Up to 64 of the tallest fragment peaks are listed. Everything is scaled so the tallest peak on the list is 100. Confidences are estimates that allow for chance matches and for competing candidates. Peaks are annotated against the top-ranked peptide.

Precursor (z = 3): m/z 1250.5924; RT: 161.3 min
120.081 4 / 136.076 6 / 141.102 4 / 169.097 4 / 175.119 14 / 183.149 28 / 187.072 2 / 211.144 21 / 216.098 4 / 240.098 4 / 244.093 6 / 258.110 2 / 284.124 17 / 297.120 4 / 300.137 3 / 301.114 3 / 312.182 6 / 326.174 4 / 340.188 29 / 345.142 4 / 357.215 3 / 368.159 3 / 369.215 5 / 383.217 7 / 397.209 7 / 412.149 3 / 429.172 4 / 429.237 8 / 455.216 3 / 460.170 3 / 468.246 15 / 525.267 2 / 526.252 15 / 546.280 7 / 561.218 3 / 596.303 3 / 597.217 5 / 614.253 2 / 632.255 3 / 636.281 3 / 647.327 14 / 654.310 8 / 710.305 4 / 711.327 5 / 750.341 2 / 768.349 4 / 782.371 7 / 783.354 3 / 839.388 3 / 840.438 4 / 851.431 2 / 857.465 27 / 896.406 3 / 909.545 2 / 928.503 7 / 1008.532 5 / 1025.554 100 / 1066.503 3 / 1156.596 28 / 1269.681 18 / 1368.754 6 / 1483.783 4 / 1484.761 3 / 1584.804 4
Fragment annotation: y1 +R (175.119) | y2 +H (312.182) | y3 +A (383.217) | y4 +Y (546.280) | y5 +T (647.327) | y7 +PI (857.465) | y7^2+ (429.237) | y8 +A (928.503) | y9 +P (1025.554) | y10 +M (1156.596) | y11 +L (1269.681) | y12 +V (1368.754) | y13 +D (1483.783) | b2 +AD (187.072) | b3 +P (284.124) | b4 +L (397.209) | b5 +E (526.252) | b6 +Q (654.310) | b7 +G (711.327) | b8 +A (782.371) | b9 +G (839.388) | y7-NH3 (840.438) | y9-NH3 (1008.532) | a4 (369.215) | int. PA-CO (141.102) | int. PA (169.097) | int. PL-CO (183.149) | int. PL (211.144) | int. TN (216.098) | int. EQ-H2O (240.098) | int. DQ (244.093) | int. EQ (258.110) | int. MPA (300.137) | int. GDQ (301.114) | int. DPL (326.174) | int. PLE (340.188) | int. TNE (345.142) | int. FGY (368.159) | int. DPLE (455.216) | int. NETD (460.170) | int. PLEQ (468.246) | int. PLEQG (525.267) | int. PLEQGA (596.303) | F immonium (120.081) | Y immonium (136.076)
Possible identities:
1) ADPLEQGAGDQGLMFGYATNETDVLMPAPITYAHR, probability 0.99
Formula: C164H249N43O54S2
Precursor mass error: +1.4 ppm
Share of listed intensity explained: 89%
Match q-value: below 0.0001
Protein match: S-adenosylmethionine synthase (metK, B4F1A5)
Location: 110-144
Organism: Proteus mirabilis
Precursor neutral mass: 3748.755 Da
Stretches of unproven order: A1-D2, D10-T22, P29-I30

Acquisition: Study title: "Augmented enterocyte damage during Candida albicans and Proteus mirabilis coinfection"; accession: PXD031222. Organisms in this study: Candida albicans and Proteus mirabilis HI4320. Digestion of the proteins employed trypsin. The mass spectrometer was Q Exactive HF.